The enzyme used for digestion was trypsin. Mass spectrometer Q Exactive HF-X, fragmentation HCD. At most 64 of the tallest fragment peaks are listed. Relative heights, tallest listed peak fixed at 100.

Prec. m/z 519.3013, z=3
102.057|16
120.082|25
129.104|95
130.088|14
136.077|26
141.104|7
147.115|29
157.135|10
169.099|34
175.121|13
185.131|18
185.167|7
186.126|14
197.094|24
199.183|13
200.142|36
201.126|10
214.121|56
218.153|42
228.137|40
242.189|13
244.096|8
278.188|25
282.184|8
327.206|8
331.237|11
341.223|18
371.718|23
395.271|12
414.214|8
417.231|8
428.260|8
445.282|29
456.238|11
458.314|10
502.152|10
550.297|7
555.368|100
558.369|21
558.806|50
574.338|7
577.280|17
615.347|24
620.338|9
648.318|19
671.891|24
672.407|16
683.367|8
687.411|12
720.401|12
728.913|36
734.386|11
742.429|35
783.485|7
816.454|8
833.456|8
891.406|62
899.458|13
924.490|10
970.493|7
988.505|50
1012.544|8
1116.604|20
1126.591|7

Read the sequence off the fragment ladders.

The precursor sits at m/z 519.3013 with charge 3+, so the neutral mass is 1554.882 Da.

y fragments, read from the C-terminus, starting with one water and one proton (19.018):
y1 147.115: +128.097 = K
y2 218.153: +71.038 = A
y3 331.237: +113.084 = L/I
y4 445.282: +114.045 = N
y5 558.369: +113.087 = L/I
y6 687.411: +129.042 = E
y7 816.454: +129.043 = E
y9 988.505: +172.051 = a gap that could be D + G
y10 1116.604: +128.099 = K
Beyond the last y ion, up to the whole peptide (MH+): 439.29 = an open gap

b ions in order from the N-terminus, measured from a proton (1.007):
b2 214.121: +213.114 = a gap that could be G + R, or N + V
b3 327.206: +113.085 = L/I

Given the precursor mass, the b ion at 327.206 and the y ion at 1116.604 break bonds that are 113.09 apart: L/I

Reading, N- to C-terminus: [213.114 Da]LLK[172.051 Da]EELNLAK (unresolved stretches are given as masses). L = Leu or Ile.

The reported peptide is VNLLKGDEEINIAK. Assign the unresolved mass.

The gap of 213.114 is VN, calculated 213.111.
The gap of 172.051 is GD, calculated 172.048.
Peptide mass: 1554.862 Da (calculated).

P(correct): 99%
Peaks accounted for: Imm-E at 102.057, y1-H2O at 129.104, y1-NH3 at 130.088, y1 at 147.115, a2 at 186.126, b2-NH3 at 197.094, y2-H2O at 200.142, y2-NH3 at 201.126, b2 at 214.121, y2 at 218.153, b3 at 327.206, y3 at 331.237, internal NLL at 341.223, y4-NH3 at 428.260, y4 at 445.282, y10-NH3(2+) at 550.297, y5 at 558.369, y10(2+) at 558.806, y11(2+) at 615.347, y12(2+) at 671.891, y6 at 687.411, y13-NH3(2+) at 720.401, y13(2+) at 728.913, y7 at 816.454, y9-H2O at 970.493, y9 at 988.505, y10 at 1116.604
Likely interfering peptide: RQEYAQDIPAVLR (3+), giving y1 at 175.121, b3 at 414.214, y4 at 458.314, y5 at 555.368, b4 at 577.280, b5 at 648.318, y7 at 783.485, b7 at 891.406